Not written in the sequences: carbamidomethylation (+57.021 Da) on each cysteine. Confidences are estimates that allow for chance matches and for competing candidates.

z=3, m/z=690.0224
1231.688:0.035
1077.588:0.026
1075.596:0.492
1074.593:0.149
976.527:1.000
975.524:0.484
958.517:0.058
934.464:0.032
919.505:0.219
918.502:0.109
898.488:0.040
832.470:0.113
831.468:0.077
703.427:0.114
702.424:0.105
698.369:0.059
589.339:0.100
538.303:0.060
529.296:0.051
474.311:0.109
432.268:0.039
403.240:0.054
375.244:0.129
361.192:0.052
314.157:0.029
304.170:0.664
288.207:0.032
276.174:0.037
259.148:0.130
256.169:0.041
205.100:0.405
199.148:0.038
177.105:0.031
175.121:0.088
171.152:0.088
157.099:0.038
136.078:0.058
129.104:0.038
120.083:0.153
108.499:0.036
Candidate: M[Oxidation]DKIGADFLYSLGTLHDR [toss-up]
Marked peaks: y1+ 175.12 | y6+ 698.37 | y8+ 898.49 | y3-H2O++ 205.10 | imm F 120.08 | imm Y 136.08

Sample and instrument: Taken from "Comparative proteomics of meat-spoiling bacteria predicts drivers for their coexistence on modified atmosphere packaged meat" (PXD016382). Sample conditions: material: bacterial cells; medium: meat simulation medium; time: exponential growth phase. The peptides come from proteins digested with trypsin. Instrument: Q Exactive HF-X (fragmentation by HCD).